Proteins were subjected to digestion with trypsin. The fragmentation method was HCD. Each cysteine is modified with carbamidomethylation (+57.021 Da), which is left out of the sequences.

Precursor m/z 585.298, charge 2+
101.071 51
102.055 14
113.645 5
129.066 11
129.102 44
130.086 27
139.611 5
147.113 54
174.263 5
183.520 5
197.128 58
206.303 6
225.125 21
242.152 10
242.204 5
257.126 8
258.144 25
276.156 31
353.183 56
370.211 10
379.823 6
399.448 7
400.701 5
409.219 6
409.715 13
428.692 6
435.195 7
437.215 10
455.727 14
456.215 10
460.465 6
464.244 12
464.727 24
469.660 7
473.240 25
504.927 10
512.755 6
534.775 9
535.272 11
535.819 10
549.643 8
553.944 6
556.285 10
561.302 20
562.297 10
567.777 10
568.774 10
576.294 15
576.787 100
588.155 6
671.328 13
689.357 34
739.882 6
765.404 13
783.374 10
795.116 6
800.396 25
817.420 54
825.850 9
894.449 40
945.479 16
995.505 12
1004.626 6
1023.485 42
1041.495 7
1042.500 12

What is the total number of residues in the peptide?
9 amino acid residues.

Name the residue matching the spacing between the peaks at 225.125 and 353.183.
The peaks are 128.058 apart, matching glutamine (Q) with residue mass 128.059.

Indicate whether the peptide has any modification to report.
Yes, the peptide carries cyclisation to pyroglutamate on the N-terminus.

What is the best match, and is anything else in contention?
[Gln->pyro-Glu]-QLQQQREEK (0.99)

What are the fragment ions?
ion	m/z
immonium Q	101.071
immonium E	102.055
y1-H2O	129.102
y1-NH3	130.086
y1	147.113
a2	197.128
b2	225.125
internal-LQ	242.152
internal-QQ	257.126
y2-H2O	258.144
y2	276.156
b3	353.183
internal-LQQ	370.211
y6-NH3++	400.701
y6++	409.219
y7-H2O++	464.244
y7-NH3++	464.727
y7++	473.240
y4	561.302
parent-H2O++	576.294
parent-NH3++	576.787
y5	689.357
b6	765.404
y6-NH3	800.396
y6	817.420
b7	894.449
y7	945.479
b8	1023.485

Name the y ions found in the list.
y1, y2, y4, y5, y6 and y7.